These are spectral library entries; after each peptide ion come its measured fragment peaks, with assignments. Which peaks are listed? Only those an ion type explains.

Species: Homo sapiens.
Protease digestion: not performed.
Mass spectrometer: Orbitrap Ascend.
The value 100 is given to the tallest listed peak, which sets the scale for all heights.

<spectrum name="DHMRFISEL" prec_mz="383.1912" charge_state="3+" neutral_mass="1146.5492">
<MZ>110.072 120.081 132.102 253.093 270.622 335.155 400.698 540.236 687.302 772.392 800.381 869.411 887.421</MZ>
<abundance>18 77 34 57 36 14 27 26 81 80 17 100 77</abundance>
<ann>"imm(H)" "imm(F)" "y1" "b2" "b4(2+)" "b5-H2O(2+)" "b6(2+)" "b4" "b5" "a6" "b6" "b7-H2O" "b7"</ann>
</spectrum>
Assignment confidence: 99%

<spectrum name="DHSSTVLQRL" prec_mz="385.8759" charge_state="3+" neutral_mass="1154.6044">
<MZ>110.071 225.099 235.083 242.150 253.093 271.177 285.167 288.203 322.116 340.125 398.252 399.235 409.146 416.262 427.157 500.209 510.195 512.319 528.206 529.346 599.278 609.263 627.274 628.414</MZ>
<abundance>2 5 2 4 32 3 3 6 6 15 6 9 10 72 4 2 39 1 17 100 2 15 6 5</abundance>
<ann>"imm(H)" "a2" "b2-H2O" "int LQ" "b2" "y2-NH3" "int QR" "y2" "b3-H2O" "b3" "y3-H2O" "y3-NH3" "b4-H2O" "y3" "b4" "a5" "b5-H2O" "y4-NH3" "b5" "y4" "a6" "b6-H2O" "b6" "y5"</ann>
</spectrum>
Assignment confidence: 99%

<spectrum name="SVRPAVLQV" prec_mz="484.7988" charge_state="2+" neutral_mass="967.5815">
<MZ>118.086 159.113 169.098 228.135 229.118 242.150 246.145 268.166 305.688 342.203 343.209 359.230 426.258 511.299 582.373 610.368 695.457 723.452 782.490 823.517 851.511</MZ>
<abundance>3 2 1 18 12 9 4 2 3 2 8 1 4 11 21 100 23 91 2 3 28</abundance>
<ann>"y1" "a2" "b2-H2O" "y2-H2O" "y2-NH3" "int LQ" "y2" "int PAV" "b6(2+)" "y3-NH3" "b3" "y3" "b8(2+)" "b5" "a6" "b6" "a7" "b7" "y7" "a8" "b8"</ann>
</spectrum>
Assignment confidence: 99%